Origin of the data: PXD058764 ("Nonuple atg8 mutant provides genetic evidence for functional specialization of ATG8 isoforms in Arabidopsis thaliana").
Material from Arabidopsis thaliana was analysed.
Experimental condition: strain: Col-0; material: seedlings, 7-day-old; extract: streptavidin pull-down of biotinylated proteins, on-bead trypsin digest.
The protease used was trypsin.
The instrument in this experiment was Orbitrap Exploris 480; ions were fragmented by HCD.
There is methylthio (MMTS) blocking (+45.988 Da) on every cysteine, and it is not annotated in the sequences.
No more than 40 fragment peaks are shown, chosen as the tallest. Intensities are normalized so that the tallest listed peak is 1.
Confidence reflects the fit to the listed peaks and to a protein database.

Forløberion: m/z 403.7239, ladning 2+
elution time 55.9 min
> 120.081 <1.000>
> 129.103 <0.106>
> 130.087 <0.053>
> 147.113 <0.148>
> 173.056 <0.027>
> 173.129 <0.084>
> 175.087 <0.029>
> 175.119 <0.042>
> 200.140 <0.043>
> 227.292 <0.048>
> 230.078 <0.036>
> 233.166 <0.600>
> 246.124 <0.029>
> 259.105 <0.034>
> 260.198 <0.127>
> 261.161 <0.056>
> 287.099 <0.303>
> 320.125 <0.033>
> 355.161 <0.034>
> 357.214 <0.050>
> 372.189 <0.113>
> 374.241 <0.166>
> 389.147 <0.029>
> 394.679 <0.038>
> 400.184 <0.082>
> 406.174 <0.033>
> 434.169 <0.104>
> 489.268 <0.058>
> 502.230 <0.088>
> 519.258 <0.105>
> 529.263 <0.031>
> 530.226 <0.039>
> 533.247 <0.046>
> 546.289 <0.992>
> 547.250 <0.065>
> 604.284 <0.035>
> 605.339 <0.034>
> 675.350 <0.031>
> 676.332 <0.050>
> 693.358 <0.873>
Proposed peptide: LFGDNLK [high, 99%]
Mods: none; Elemental formula: C37H59N9O11; Monoisotopic mass: 805.4334 Da; Mass error: -0.2 ppm; Explained intensity: 87%; Observed mass: 805.433 Da; Residues the ladder does not order: none
Peak annotations: 120.08 -> imm. F | 129.10 -> y1-H2O | 130.09 -> y1-NH3 | 147.11 -> y1 | 173.06 -> internal-GD | 230.08 -> internal-DN | 233.17 -> a2 | 260.20 -> y2 | 261.16 -> b2 | 287.10 -> internal-GDN | 320.13 -> internal-FGD | 357.21 -> y3-NH3 | 374.24 -> y3 | 400.18 -> internal-GDNL | 434.17 -> internal-FGDN | 489.27 -> y4 | 519.26 -> a5 | 529.26 -> y5-NH3 | 530.23 -> b5-NH3 | 546.29 -> y5 | 547.25 -> b5 | 675.35 -> y6-H2O | 676.33 -> y6-NH3 | 693.36 -> y6